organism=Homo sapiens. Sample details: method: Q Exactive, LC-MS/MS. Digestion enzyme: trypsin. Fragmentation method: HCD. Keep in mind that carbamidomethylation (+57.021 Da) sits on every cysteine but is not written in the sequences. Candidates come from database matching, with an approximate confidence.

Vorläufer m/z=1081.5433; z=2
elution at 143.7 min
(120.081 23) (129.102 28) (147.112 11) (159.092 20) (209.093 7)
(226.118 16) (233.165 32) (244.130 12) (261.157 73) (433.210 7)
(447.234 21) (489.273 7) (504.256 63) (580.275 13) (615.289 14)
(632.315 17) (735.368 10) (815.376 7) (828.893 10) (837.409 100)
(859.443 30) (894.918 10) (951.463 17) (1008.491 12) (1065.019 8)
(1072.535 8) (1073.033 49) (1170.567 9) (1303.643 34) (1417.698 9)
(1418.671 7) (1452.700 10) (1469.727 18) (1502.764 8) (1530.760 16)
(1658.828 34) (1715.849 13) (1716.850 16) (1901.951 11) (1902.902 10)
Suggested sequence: FLIDGFPRNQDNLQGWNK
Match confidence: very strong, 99%
Chemical formula: C98H144N28O28 | Precursor mass error: +0.7 ppm | Source protein: UMP-CMP kinase (CMPK1, P30085) | Location: 89-106 | Organism: Homo sapiens | Precursor neutral mass: 2161.072 Da | Order not shown by the fragments: F1-L2, G5-F6, P7-D11
Labelled peaks: 120.081 = immonium F; 129.102 = y(1)-H2O; 147.112 = y(1); 159.092 = immonium W; 233.165 = a(2); 244.130 = y(2)-NH3; 261.157 = b(2); 433.210 = internal-IDGF; 447.234 = y(3); 489.273 = b(4); 504.256 = y(4); 615.289 = y(5)-NH3; 632.315 = y(5); 735.368 = y(12) 2+; 828.893 = y(14)-NH3 2+; 837.409 = y(14) 2+; 859.443 = y(7); 894.918 = y(15) 2+; 951.463 = b(16) 2+; 1008.491 = b(17) 2+; 1072.535 = parent-H2O 2+; 1073.033 = parent-NH3 2+; 1303.643 = b(11); 1417.698 = b(12); 1452.700 = y(12)-NH3; 1469.727 = y(12); 1530.760 = b(13); 1658.828 = b(14); 1715.849 = b(15); 1716.850 = b(15) iso1; 1901.951 = b(16)